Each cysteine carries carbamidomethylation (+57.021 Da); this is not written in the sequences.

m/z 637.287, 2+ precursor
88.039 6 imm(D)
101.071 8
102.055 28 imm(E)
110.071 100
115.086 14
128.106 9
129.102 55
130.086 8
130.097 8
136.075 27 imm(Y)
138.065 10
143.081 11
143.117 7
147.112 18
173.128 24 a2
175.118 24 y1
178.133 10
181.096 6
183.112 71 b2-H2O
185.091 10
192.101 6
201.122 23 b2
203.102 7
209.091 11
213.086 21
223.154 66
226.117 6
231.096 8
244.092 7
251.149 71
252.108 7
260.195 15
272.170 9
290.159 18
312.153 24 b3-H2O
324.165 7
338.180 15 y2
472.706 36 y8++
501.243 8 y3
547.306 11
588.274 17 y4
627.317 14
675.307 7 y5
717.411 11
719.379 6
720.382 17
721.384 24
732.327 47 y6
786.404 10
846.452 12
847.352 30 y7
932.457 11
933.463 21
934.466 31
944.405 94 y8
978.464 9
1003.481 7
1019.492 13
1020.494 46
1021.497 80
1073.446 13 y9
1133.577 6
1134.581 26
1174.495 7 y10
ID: VTEPDGSSYYR
Match confidence: very strong
Theoretical neutral mass: 1272.5622 Da
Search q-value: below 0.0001
Order not fixed by the main ion series: none

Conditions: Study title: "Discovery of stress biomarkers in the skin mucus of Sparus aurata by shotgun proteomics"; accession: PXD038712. Source species: Sparus aurata. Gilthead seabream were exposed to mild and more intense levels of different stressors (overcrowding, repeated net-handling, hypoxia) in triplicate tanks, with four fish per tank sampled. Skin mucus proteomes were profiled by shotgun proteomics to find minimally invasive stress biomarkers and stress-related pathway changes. Sample details: material: skin mucus; treatment: hypoxia. Digestion enzyme: trypsin. Instrument for these spectra: Q Exactive.